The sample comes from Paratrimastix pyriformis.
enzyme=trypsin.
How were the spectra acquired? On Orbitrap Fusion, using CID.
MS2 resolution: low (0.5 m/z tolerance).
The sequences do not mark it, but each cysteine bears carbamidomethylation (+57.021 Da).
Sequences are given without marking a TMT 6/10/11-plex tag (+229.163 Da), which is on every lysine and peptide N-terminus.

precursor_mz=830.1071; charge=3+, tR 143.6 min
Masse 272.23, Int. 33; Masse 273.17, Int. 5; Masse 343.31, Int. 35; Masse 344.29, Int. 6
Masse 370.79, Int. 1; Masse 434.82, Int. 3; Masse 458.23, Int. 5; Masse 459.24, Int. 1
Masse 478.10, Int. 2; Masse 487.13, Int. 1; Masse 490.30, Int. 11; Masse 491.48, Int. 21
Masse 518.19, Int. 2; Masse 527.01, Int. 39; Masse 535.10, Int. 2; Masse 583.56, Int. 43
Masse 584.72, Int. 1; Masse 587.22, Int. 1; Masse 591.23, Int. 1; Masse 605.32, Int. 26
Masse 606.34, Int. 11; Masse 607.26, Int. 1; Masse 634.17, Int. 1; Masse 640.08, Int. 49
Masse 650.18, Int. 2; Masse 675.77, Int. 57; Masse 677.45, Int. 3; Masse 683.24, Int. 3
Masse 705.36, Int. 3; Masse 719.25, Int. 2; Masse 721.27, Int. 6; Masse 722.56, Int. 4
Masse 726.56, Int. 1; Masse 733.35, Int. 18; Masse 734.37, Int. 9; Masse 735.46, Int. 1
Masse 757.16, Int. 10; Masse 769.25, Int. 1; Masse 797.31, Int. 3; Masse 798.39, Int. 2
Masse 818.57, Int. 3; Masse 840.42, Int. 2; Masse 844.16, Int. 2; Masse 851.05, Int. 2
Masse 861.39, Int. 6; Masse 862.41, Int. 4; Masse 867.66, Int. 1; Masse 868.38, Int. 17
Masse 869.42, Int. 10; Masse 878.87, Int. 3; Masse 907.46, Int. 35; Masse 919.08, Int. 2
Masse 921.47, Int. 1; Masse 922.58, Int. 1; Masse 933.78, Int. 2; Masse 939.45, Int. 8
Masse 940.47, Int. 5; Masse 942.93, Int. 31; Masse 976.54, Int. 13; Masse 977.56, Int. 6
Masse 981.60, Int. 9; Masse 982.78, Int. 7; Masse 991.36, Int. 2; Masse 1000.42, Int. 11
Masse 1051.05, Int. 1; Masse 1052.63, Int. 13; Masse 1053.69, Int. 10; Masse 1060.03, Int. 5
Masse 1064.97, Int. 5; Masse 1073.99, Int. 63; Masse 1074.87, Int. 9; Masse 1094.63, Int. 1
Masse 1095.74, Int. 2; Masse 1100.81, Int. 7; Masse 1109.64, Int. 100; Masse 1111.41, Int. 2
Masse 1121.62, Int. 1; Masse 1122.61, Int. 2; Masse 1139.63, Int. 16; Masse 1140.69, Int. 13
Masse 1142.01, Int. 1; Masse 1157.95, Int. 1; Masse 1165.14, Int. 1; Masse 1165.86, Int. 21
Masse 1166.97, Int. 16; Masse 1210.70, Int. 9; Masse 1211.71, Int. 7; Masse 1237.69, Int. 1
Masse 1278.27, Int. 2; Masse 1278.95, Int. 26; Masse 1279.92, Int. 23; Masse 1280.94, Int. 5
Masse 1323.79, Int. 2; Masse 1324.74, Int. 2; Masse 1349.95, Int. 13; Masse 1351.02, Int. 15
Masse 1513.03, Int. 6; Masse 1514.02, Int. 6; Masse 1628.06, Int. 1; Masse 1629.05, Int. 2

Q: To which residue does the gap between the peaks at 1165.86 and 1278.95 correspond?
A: The spacing of 113.09 matches leucine or isoleucine (L/I), whose residue mass is 113.08.

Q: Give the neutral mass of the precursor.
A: 2487.299 Da, calculated as (m/z − 1.00728) × 3.

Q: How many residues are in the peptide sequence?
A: 21 residues long.

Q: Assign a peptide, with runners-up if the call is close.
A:
* IDPQGQIALLAYDQGADFAPR: 0.99

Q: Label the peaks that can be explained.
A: 272.23 -> y2; 490.30 -> y4; 605.32 -> y5; 733.35 -> y7; 861.39 -> y8; 976.54 -> y9; 1139.63 -> y10; 1210.70 -> y11; 719.25 -> y13²⁺; 458.23 -> b2; 868.38 -> b6; 434.82 -> b6²⁺; 981.60 -> b7; 491.48 -> b7²⁺; 1052.63 -> b8; 527.01 -> b8²⁺; 1165.86 -> b9; 583.56 -> b9²⁺; 1278.95 -> b10; 640.08 -> b10²⁺; 1349.95 -> b11; 675.77 -> b11²⁺; 1513.03 -> b12; 757.16 -> b12²⁺; 878.87 -> b14²⁺; 907.46 -> b15²⁺; 942.93 -> b16²⁺; 1000.42 -> b17²⁺; 722.56 -> b5-H2O; 343.31 -> y3 or b1; 1073.99 -> y20²⁺ or b18²⁺; 459.24 -> b2 M+1; 606.34 -> y5 M+1; 734.37 -> y7 M+1; 862.41 -> y8 M+1; 869.42 -> b6 M+1; 977.56 -> y9 M+1; 1053.69 -> b8 M+1; 1140.69 -> y10 M+1; 1166.97 -> b9 M+1; 1211.71 -> y11 M+1; 1279.92 -> b10 M+1; 1514.02 -> b12 M+1

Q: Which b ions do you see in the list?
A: b2, b6, b7, b8, b9, b10, b11, b12, b14, b15, b16 and b17.

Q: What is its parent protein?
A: Uncharacterized protein (PAPYR_6508, A0ABQ8UHC5), residues 166 to 186.